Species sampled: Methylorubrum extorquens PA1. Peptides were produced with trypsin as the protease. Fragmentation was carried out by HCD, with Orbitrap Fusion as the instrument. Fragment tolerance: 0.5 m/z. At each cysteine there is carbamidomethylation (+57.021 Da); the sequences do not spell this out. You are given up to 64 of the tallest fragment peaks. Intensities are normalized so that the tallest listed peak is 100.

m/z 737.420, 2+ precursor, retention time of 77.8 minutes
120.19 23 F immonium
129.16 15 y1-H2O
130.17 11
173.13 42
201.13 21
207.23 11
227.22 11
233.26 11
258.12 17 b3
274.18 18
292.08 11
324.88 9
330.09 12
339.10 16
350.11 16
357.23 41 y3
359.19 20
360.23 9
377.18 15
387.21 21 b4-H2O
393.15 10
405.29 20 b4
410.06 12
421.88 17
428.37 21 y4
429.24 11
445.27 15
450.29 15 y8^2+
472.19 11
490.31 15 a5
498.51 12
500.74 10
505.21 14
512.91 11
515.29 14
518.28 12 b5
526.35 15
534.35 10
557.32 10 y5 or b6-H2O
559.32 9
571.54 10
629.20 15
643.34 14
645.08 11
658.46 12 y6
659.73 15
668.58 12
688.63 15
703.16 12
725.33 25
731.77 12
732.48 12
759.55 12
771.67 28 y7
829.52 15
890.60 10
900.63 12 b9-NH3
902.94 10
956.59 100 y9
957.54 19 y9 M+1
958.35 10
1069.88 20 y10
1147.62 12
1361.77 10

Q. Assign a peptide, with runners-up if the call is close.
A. LGSFLGQLTEAPIK
Confidence: confident, 99%

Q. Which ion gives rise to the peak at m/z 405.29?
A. m/z 405.29 is b4: the first 4 residues (LGSF), charge 1+.